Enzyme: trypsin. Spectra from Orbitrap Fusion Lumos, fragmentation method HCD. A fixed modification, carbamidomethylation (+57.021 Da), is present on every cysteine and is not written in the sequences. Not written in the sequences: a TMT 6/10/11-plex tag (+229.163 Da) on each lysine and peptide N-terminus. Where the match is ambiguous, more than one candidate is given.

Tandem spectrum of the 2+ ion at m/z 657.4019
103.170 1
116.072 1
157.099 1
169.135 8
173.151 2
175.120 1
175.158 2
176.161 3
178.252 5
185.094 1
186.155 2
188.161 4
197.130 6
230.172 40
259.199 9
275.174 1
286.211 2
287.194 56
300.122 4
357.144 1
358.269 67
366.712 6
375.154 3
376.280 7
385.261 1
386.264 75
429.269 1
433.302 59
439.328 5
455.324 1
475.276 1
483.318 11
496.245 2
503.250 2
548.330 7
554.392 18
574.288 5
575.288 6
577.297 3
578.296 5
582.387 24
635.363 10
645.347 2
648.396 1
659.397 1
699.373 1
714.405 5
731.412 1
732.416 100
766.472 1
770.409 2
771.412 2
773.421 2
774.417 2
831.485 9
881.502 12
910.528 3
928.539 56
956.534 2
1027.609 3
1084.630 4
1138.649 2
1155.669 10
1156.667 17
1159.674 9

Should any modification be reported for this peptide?
No modifications to list.

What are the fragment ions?
157.099 → int(PS-CO)
169.135 → int(VP-CO)
185.094 → int(PS)
197.130 → int(VP)
230.172 → cleaved tag
259.199 → a1+
287.194 → b1+
300.122 → int(PSD)
357.144 → int(PSDG)
358.269 → a2+
366.712 → y5++
376.280 → y1+
386.264 → b2+
433.302 → y2+
455.324 → a3+
483.318 → b3+
496.245 → int(PVPSD)
548.330 → y3+
554.392 → a4+
582.387 → b4+
635.363 → y4+
648.396 → prec-H2O++
714.405 → y5-H2O+
732.416 → y5+
766.472 → b6+
831.485 → y6+
881.502 → b7+
910.528 → y7-H2O+
928.539 → y7+
1027.609 → y8+

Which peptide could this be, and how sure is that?
1. GVPVPSDGK - almost certain

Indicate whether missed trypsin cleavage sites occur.
None present.